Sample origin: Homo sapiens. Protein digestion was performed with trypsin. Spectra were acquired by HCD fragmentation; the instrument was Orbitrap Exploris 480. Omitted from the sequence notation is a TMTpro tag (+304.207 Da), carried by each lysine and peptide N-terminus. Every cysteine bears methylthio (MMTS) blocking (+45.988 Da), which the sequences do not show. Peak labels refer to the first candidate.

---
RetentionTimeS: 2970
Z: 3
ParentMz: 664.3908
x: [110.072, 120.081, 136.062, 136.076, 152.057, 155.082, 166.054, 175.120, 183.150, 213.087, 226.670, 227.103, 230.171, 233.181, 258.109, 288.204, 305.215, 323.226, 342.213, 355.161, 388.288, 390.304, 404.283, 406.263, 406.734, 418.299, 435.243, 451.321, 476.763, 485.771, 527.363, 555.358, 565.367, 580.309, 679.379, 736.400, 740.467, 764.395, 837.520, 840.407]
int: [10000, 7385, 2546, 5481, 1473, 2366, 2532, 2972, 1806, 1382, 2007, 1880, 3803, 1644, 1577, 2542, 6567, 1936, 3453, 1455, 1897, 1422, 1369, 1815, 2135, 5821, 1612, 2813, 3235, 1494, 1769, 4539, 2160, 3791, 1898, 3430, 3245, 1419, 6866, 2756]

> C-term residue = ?
Arginine, written R.

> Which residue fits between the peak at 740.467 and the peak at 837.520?
Gap of 97.053 observed, consistent with residue mass 97.053 for proline (P).

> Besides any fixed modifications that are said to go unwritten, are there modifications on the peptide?
Negative.

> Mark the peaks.
y1 (175.120); y2 (288.204); y6 (740.467); y7 (837.520); b1 (418.299); b2 (555.358); b3++ (342.213); b4++ (406.734); b5++ (435.243); b6++ (485.771); b6-H2O++ (476.763); a1 (390.304); a2 (527.363); internal QE (258.109); imm(H) (110.072); intact tag (305.215)

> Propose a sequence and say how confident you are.
LHQEGTLAPPILELR
Assignment confidence: 99%

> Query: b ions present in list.
b1, b2, b3, b4, b5 and b6.

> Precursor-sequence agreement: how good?
The theoretical value, m/z 664.3918, yields a relative error of -1.5 ppm.

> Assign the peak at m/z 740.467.
The identity of the m/z 740.467 peak is y6: the last 6 residues (PILELR), charge 1+.

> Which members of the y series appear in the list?
y1, y2, y6 and y7.